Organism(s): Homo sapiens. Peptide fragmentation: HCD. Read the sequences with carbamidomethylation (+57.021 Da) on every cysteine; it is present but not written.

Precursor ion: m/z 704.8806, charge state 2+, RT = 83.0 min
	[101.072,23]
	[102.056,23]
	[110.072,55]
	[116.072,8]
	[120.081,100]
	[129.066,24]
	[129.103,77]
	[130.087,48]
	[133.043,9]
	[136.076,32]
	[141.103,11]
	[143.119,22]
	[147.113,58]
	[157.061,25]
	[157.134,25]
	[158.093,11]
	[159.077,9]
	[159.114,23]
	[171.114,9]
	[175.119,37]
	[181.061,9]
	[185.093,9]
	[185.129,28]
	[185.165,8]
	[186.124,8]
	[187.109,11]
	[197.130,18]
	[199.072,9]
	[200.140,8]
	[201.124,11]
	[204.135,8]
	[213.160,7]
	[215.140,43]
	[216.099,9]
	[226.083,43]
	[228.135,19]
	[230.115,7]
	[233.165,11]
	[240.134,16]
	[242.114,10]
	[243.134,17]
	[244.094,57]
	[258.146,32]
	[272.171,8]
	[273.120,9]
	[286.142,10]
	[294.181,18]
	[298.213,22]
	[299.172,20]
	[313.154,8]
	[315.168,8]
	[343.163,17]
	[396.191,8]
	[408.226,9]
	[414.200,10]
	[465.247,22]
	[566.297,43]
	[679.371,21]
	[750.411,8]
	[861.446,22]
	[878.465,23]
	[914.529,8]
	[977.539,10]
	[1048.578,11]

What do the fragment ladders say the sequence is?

The precursor m/z of 704.8806 at charge 2+ translates to a neutral mass of 1407.747 Da.

y series read C-terminus first; origin at water plus a proton (19.018):
y1 147.113: +128.095 = K
y2 294.181: +147.068 = F
y3 408.226: +114.045 = N
y4 465.247: +57.021 = G
y5 566.297: +101.050 = T
y6 679.371: +113.074 = L/I
y7 750.411: +71.040 = A
y8 878.465: +128.054 = Q
y9 977.539: +99.074 = V
y10 1048.578: +71.039 = A
MH+ exceeds the last y ion by 360.18, corresponding to a stretch that the mass alone does not identify

These singly charged ions give only part of the sequence: <360.18>AVQALTGNFK. Any L could be I.

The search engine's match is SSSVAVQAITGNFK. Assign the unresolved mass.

360.18: SSSV, 360.164 by calculation
Its calculated mass is 1407.736 Da, and the precursor gives 1407.747.

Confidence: 99%
Peaks accounted for: [(101.072, "immonium Q"), (120.081, "immonium F"), (129.103, "y1-H2O"), (130.087, "y1-NH3"), (147.113, "y1"), (157.061, "b2-H2O"), (240.134, "SVA-H2O internal"), (244.094, "b3-H2O"), (258.146, "SVA internal"), (273.120, "TGN internal"), (294.181, "y2"), (299.172, "AVQ internal"), (343.163, "b4-H2O"), (408.226, "y3"), (414.200, "b5-H2O"), (465.247, "y4"), (566.297, "y5"), (679.371, "y6"), (750.411, "y7"), (861.446, "y8-NH3"), (878.465, "y8"), (977.539, "y9"), (1048.578, "y10")]